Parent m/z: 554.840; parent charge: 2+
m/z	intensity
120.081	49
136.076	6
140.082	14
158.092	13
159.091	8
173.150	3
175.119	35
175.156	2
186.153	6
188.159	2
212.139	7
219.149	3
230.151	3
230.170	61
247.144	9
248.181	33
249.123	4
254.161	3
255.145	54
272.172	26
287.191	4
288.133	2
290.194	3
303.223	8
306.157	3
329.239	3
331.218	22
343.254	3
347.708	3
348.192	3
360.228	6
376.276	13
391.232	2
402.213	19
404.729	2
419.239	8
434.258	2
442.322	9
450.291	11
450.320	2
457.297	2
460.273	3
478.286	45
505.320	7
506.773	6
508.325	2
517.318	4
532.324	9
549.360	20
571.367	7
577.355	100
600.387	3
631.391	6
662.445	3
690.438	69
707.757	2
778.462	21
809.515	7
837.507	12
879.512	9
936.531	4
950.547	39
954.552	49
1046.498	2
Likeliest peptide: (tmt)-TFVLFPR
Confidence: 0.99
Modifications: a TMT 6/10/11-plex tag on the N-terminus | Intensity explained: 69% | Bond coverage: 6 of 6 | Neutral mass: 1107.665 Da | Order not shown by the fragments: none
Explained peaks:
120.081	49	Imm-F
136.076	6	unknown
140.082	14	unknown
158.092	13	y1-NH3
159.091	8	unknown
173.150	3	unknown
175.119	35	y1
175.156	2	unknown
186.153	6	unknown
188.159	2	unknown
212.139	7	unknown
219.149	3	internal FV-CO
230.151	3	unknown
230.170	61	tag ion
247.144	9	internal FV
248.181	33	unknown
249.123	4	unknown
254.161	3	y2-H2O
255.145	54	y2-NH3
272.172	26	y2
287.191	4	unknown
288.133	2	unknown
290.194	3	unknown
303.223	8	a1
306.157	3	unknown
329.239	3	unknown
331.218	22	b1
343.254	3	unknown
347.708	3	unknown
348.192	3	unknown
360.228	6	internal FVL
376.276	13	unknown
391.232	2	unknown
402.213	19	y3-NH3
404.729	2	unknown
419.239	8	y3
434.258	2	unknown
442.322	9	unknown
450.291	11	a2
450.320	2	unknown
457.297	2	unknown
460.273	3	b2-H2O
478.286	45	b2
505.320	7	unknown
506.773	6	unknown
508.325	2	unknown
517.318	4	unknown
532.324	9	y4
549.360	20	a3
571.367	7	unknown
577.355	100	b3
600.387	3	unknown
631.391	6	y5
662.445	3	a4
690.438	69	b4
707.757	2	unknown
778.462	21	y6
809.515	7	a5
837.507	12	b5
879.512	9	unknown
936.531	4	unknown
950.547	39	unknown
954.552	49	unknown
1046.498	2	unknown

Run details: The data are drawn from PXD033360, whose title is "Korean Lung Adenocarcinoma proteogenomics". Source species: Homo sapiens. Experimental condition: material: lung tissue; clinical group: never-smoker lung adenocarcinoma without EGFR or ALK alteration; extract: tryptic peptides, high-pH reversed-phase fraction, global proteome; fraction: 5. Peptides were generated by digestion with trypsin. Fragmentation by HCD; spectra measured on Q Exactive.